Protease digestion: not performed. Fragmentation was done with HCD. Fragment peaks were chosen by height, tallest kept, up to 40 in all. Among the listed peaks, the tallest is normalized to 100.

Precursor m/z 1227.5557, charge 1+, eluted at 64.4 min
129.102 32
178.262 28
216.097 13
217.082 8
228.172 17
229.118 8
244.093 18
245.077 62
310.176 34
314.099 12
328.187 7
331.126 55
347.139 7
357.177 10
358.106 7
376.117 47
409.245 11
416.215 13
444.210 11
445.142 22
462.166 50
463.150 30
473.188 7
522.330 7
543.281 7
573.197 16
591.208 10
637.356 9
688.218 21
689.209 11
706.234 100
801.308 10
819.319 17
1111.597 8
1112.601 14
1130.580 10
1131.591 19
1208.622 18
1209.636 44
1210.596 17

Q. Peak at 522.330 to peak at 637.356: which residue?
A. Between the peaks lies a gap of 115.026, matching aspartate (D), for which the residue mass is 115.027.

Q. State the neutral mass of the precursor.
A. Evaluating 1 × (m/z − 1.00728) gives 1226.548 Da.

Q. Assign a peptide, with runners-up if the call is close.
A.
* DEMSQDIVKY (secure, 99%)

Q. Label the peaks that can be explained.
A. 216.097 = internal-SQ, 217.082 = a2, 228.172 = internal-VK, 229.118 = internal-DI, 244.093 = internal-QD, 245.077 = b2, 310.176 = y2, 328.187 = internal-DIV, 331.126 = internal-SQD, 347.139 = internal-MSQ, 357.177 = internal-QDI, 376.117 = b3, 409.245 = y3, 444.210 = internal-SQDI, 462.166 = internal-MSQD, 463.150 = b4, 522.330 = y4, 573.197 = b5-H2O, 591.208 = b5, 637.356 = y5, 688.218 = b6-H2O, 689.209 = b6-NH3, 706.234 = b6, 801.308 = b7-H2O, 819.319 = b7

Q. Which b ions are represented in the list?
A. b2, b3, b4, b5, b6 and b7.

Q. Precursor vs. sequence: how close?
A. Error in ppm: -0.4 (calculated m/z 1227.5562).

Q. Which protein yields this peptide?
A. Eukaryotic translation initiation factor 3 subunit H (EIF3H, O15372), residues 251 to 260.